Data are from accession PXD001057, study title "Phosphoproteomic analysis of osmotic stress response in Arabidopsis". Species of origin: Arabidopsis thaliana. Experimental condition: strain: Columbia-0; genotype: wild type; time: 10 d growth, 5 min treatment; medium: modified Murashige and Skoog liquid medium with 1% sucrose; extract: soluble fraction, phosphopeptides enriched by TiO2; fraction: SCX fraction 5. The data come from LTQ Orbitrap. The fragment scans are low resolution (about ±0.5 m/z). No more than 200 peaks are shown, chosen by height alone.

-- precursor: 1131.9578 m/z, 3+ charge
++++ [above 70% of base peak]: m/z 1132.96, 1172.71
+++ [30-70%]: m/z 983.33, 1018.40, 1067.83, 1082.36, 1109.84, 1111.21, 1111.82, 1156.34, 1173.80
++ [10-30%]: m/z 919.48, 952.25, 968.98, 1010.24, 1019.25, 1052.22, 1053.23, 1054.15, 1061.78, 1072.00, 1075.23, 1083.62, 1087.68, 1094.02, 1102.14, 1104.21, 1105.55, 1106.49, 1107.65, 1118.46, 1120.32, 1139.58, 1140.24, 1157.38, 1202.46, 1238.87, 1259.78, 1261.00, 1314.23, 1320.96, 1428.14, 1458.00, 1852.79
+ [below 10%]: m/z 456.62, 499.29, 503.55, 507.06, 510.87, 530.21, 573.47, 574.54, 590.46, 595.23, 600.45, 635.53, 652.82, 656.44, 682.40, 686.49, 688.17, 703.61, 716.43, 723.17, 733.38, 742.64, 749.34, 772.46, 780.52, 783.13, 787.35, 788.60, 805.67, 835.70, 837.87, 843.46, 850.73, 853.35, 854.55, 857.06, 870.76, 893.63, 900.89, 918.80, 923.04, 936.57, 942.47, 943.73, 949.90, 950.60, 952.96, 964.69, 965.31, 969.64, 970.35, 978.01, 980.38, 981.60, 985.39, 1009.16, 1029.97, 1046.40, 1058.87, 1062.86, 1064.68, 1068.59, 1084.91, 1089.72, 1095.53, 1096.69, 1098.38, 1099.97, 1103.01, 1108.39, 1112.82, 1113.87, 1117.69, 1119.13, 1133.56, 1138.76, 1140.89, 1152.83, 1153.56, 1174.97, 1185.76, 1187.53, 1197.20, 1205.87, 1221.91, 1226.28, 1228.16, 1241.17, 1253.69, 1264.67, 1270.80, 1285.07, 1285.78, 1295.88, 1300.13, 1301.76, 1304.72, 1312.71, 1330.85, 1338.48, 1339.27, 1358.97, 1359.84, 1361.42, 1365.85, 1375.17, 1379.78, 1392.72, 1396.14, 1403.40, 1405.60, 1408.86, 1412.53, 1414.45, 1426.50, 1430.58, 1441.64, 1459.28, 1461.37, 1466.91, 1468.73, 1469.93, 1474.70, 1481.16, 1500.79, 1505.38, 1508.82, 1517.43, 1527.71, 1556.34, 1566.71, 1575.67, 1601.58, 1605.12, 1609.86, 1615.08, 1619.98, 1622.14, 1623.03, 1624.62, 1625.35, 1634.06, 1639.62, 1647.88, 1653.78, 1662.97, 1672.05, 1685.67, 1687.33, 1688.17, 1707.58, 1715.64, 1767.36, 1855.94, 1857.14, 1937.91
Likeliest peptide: no confident match
Neutral mass: 3392.852 Da